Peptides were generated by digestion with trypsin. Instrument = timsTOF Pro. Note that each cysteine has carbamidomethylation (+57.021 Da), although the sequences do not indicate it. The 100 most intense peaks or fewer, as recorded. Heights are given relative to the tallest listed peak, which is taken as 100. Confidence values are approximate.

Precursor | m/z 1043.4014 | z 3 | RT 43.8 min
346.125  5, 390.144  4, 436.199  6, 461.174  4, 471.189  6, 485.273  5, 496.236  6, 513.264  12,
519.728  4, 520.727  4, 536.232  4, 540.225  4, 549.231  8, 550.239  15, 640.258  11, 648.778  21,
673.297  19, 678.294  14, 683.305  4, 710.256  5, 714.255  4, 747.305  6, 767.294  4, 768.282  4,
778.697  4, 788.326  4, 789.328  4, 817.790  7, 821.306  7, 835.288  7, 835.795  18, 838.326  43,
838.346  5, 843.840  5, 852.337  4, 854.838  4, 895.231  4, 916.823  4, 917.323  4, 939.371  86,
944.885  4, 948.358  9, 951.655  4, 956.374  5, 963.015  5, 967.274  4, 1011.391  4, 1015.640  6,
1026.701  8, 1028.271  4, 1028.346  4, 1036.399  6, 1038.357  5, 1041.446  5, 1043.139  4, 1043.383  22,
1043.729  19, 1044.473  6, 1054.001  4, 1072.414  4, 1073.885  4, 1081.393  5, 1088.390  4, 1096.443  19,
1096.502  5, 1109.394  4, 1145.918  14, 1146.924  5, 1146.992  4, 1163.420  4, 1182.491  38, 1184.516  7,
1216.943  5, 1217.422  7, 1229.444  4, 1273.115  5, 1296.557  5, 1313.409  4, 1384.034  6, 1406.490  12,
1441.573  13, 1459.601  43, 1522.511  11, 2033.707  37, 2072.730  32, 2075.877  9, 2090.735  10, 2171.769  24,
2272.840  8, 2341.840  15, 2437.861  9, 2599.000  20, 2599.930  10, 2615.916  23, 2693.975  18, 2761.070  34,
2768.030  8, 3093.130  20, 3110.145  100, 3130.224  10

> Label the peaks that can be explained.
436.199: y3+
550.239: y4+
678.294: y5+
838.326: y6+
939.371: y7+
519.728: y8++
1182.491: y10+
1296.557: y11+
648.778: y11++
1459.601: y12+
852.337: y14++
2615.916: y21+
513.264: b5+
673.297: b6+
788.326: b7+
948.358: b8+
2033.707: b17+
2090.735: b18+
821.306: y6-NH3+
640.258: y11-NH3++
1441.573: y12-H2O+
843.840: y14-NH3++
944.885: y16-NH3++
2437.861: y20-H2O+
2768.030: y23-H2O+
496.236: b5-NH3+
1522.511: b13-H2O+
2072.730: b18-H2O+
2171.769: b19-H2O+
2272.840: b20-H2O+
485.273: a5+
346.125: internal TDE
390.144: internal TCQ
789.328: b7+ 13C

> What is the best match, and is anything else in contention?
INDGICDCCDTTDEYNSGVTCQNTCR
Estimated confidence: 99%
Also possible: n/a

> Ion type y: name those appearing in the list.
y3, y4, y5, y6, y7, y8, y10, y11, y12, y14 and y21.

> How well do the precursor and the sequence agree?
Calculated m/z 1043.3967 implies an error of +4.5 ppm.

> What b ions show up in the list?
b5, b6, b7, b8, b17 and b18.